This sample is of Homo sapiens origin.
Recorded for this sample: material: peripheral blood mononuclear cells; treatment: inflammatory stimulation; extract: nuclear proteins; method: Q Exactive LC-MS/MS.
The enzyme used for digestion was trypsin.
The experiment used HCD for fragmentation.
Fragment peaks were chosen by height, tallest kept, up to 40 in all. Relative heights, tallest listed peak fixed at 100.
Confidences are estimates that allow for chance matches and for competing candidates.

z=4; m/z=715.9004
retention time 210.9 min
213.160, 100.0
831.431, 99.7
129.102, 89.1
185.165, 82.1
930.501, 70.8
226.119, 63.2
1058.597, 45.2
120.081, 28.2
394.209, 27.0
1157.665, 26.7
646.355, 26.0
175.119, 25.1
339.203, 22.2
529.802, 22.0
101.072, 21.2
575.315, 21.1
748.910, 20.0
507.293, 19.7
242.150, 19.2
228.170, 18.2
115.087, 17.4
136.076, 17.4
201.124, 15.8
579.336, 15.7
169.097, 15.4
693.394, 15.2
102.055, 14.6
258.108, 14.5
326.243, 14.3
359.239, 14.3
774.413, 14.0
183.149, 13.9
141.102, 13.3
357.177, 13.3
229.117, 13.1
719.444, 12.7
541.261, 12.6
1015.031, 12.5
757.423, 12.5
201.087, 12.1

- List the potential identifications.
  * LVLPAPQISDAELQEVVKVGQASEIAR - 99%

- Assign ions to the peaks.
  [(213.160, "b2"), (831.431, "y8"), (185.165, "a2"), (930.501, "y9"), (226.119, "PQ internal"), (1058.597, "y10"), (394.209, "PAPQ internal"), (1157.665, "y11"), (646.355, "y6"), (175.119, "y1"), (339.203, "PQI internal"), (529.802, "y10++"), (101.072, "Imm-Q"), (575.315, "y5"), (748.910, "y14-NH3++"), (507.293, "PAPQI internal"), (242.150, "QI internal"), (228.170, "VK internal"), (201.124, "IS internal"), (579.336, "y11++"), (169.097, "PA internal"), (693.394, "y13++"), (102.055, "Imm-E"), (258.108, "QE internal"), (326.243, "b3"), (359.239, "y3"), (774.413, "y7"), (141.102, "PA-CO internal"), (357.177, "QEV internal"), (229.117, "EV internal"), (719.444, "b7"), (541.261, "PQISD internal"), (1015.031, "y19++"), (757.423, "y14++"), (201.087, "AE internal")]

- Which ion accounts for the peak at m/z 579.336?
  The peak at m/z 579.336 belongs to y11++, i.e. the last 11 residues (VKVGQASEIAR), charge 2+.

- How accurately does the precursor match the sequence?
  The theoretical value, m/z 715.8999, yields a relative error of +0.7 ppm.

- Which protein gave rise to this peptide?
  Cell division cycle 5-like protein (CDC5L, Q99459), residues 295 to 321.